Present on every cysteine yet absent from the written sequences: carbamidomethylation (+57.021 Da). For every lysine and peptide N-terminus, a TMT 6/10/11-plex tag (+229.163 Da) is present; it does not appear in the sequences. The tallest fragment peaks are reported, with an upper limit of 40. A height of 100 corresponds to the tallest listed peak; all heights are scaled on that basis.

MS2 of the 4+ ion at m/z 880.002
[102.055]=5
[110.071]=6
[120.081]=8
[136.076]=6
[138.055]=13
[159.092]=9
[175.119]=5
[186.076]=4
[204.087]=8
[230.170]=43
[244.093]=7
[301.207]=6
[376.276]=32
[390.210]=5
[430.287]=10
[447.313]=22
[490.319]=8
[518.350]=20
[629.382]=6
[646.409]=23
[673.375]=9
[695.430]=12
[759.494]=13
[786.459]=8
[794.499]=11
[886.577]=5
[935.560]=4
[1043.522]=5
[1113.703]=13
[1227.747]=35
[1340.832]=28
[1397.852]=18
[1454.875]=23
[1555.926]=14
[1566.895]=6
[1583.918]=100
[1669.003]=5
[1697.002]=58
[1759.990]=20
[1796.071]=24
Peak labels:
376.276: y1 +K
447.313: y2 +A
518.350: y3 +A
646.409: y4 +Q
759.494: y5 +I
886.577: b4
1113.703: b6 +VQ
1227.747: b7 +N
1340.832: b8 +L
1397.852: b9 +G
1454.875: b10 +G
1583.918: b11 +E
1697.002: b12 +L
1796.071: b13 +V
430.287: y2-17
629.382: y4-17
1566.895: b11-17
1555.926: a11
1669.003: a12
244.093: int(GGE)
102.055: imm. E
230.170: whole tag
Possible identities:
- VKAEVQNLGGELVVSGVDSAM(ox)SLIQAAK [0.99]
Modified residues: oxidation on M21 | Formula: C145[13C]12H269N36[15N]3O48S | Share of listed intensity explained: 78% | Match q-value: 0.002 | Protein: Catenin alpha-1 (CTNNA1, P35221) | Species: Homo sapiens | Observed mass: 3515.979 Da | Residues the ladder does not order: V1-E4, V5-Q6, V14-L23

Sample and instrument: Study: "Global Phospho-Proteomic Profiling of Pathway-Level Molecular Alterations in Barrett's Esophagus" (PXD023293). This one is from Homo sapiens. Protein digestion was performed with trypsin. The measurements were made on Q Exactive HF-X. Peaks come from MaxQuant's processed lists, in which most multiply charged fragments are given as 1+.